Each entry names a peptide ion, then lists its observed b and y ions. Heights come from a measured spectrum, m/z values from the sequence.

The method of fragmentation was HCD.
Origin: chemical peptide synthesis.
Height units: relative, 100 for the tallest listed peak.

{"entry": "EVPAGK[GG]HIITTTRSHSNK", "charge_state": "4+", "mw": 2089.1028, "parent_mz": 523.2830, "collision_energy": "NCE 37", "x": [147.113, 229.118, 261.156, 348.188, 397.208, 415.217, 465.741, 516.265, 546.301, 565.308, 572.807, 588.987, 621.338, 629.349, 697.879, 728.380, 829.427, 847.458, 882.977, 930.475, 1031.523, 1144.607], "intensity": [100, 47, 25, 20, 11, 9, 15, 58, 23, 40, 62, 48, 92, 30, 40, 18, 18, 19, 12, 22, 46, 32], "ion": ["y1", "b2", "y2", "y3", "b4", "y7^2", "y8^2", "y9^2", "y13^3", "y14^3", "y10^2", "y15^3", "y16^3", "y11^2", "y12^2", "y6", "y7", "y14^2", "y15^2", "y8", "y9", "y10"]}

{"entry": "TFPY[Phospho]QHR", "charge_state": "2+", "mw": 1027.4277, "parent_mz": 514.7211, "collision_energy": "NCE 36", "x": [175.119, 249.123, 312.178, 342.137, 390.663, 440.236, 464.197, 683.266, 780.319], "intensity": [25, 5, 7, 1, 100, 11, 2, 25, 99], "ion": ["y1", "b2", "y2", "y4^2", "y5^2", "y3", "y6^2", "y4", "y5"]}

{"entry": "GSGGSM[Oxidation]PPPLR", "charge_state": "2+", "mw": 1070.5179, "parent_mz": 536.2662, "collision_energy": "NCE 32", "x": [145.061, 175.119, 202.082, 259.104, 290.184, 346.136, 363.702, 385.256, 482.309, 493.171, 579.361, 726.397, 813.429, 870.450, 927.472], "intensity": [2, 3, 2, 2, 7, 1, 4, 5, 12, 2, 100, 7, 3, 2, 3], "ion": ["b2", "y1", "b3", "b4", "y5^2", "b5", "y6^2", "y3", "y4", "b6", "y5", "y6", "y7", "y8", "y9"]}

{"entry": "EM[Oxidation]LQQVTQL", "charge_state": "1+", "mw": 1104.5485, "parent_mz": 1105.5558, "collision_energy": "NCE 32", "x": [260.160, 277.085, 361.208, 390.169, 518.228, 646.286, 745.355], "intensity": [22, 100, 18, 53, 50, 39, 24], "ion": ["y2", "b2", "y3", "b3", "b4", "b5", "b6"]}

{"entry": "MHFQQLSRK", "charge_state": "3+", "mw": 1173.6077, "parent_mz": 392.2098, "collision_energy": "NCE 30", "x": [147.113, 195.627, 252.169, 269.107, 272.620, 303.214, 380.227, 390.246, 416.175, 453.761, 503.330, 522.291, 544.234, 631.389, 672.292, 759.447, 906.516], "intensity": [8, 3, 5, 87, 12, 6, 3, 100, 33, 19, 56, 36, 22, 35, 9, 16, 12], "ion": ["y1", "y3^2", "y4^2", "b2", "b4^2", "y2", "y6^2", "y3", "b3", "y7^2", "y4", "y8^2", "b4", "y5", "b5", "y6", "y7"]}

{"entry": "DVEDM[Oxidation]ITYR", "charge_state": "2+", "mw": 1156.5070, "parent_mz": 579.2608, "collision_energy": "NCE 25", "x": [175.119, 215.103, 338.182, 344.145, 350.178, 407.692, 439.230, 459.172, 472.213, 521.747, 552.314, 606.208, 699.349, 719.292, 814.376, 820.339, 943.419], "intensity": [11, 73, 25, 12, 3, 3, 53, 3, 23, 5, 24, 8, 17, 3, 52, 2, 100], "ion": ["y1", "b2", "y2", "b3", "y5^2", "y6^2", "y3", "b4", "y7^2", "y8^2", "y4", "b5", "y5", "b6", "y6", "b7", "y7"]}

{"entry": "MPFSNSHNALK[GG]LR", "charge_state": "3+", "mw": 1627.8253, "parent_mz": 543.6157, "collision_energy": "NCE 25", "x": [175.119, 229.101, 288.203, 376.169, 401.171, 414.756, 458.193, 483.286, 493.711, 530.341, 583.823, 627.339, 643.425, 700.873, 714.462, 749.400, 828.505], "intensity": [2, 3, 1, 3, 2, 1, 5, 2, 4, 4, 4, 17, 6, 49, 6, 100, 6], "ion": ["y1", "b2", "y2", "b3", "b7^2", "y6^2", "b8^2", "y7^2", "b9^2", "y3", "y9^2", "y10^2", "y4", "y11^2", "y5", "y12^2", "y6"]}

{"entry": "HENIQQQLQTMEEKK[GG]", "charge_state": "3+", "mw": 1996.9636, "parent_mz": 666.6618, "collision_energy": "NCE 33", "x": [261.156, 267.109, 311.651, 375.680, 381.152, 389.251, 439.709, 440.216, 494.236, 496.251, 504.245, 518.293, 610.805, 622.294, 647.336, 750.353, 778.376, 878.411, 879.424, 991.496, 1007.483, 1119.554, 1120.567], "intensity": [31, 14, 21, 36, 27, 38, 20, 12, 57, 23, 8, 23, 6, 100, 32, 50, 42, 74, 93, 34, 29, 9, 20], "ion": ["y1", "b2", "b5^2", "b6^2", "b3", "y2", "b7^2", "y6^2", "b4", "b8^2", "y7^2", "y3", "b10^2", "b5", "y4", "b6", "y5", "b7", "y6", "b8", "y7", "b9", "y8"]}

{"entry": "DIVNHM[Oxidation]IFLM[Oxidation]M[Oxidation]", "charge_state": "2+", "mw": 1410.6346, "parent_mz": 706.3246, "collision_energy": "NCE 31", "x": [166.053, 229.118, 313.089, 328.187, 420.208, 426.173, 442.230, 493.742, 550.284, 573.241, 579.289, 726.324, 839.408, 986.476, 1084.462, 1099.560, 1246.596], "intensity": [53, 16, 100, 3, 3, 25, 3, 7, 3, 10, 15, 33, 37, 40, 2, 25, 9], "ion": ["y1", "b2", "y2", "b3", "b7^2", "y3", "b4", "b8^2", "b9^2", "y4", "b5", "b6", "b7", "b8", "y8", "b9", "b10"]}

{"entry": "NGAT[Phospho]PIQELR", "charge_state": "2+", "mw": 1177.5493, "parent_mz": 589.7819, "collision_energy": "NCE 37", "x": [172.072, 175.119, 243.109, 288.203, 378.224, 417.246, 424.123, 545.304, 658.388, 755.441], "intensity": [23, 15, 9, 27, 14, 13, 1, 39, 28, 100], "ion": ["b2", "y1", "b3", "y2", "y6^2", "y3", "b4", "y4", "y5", "y6"]}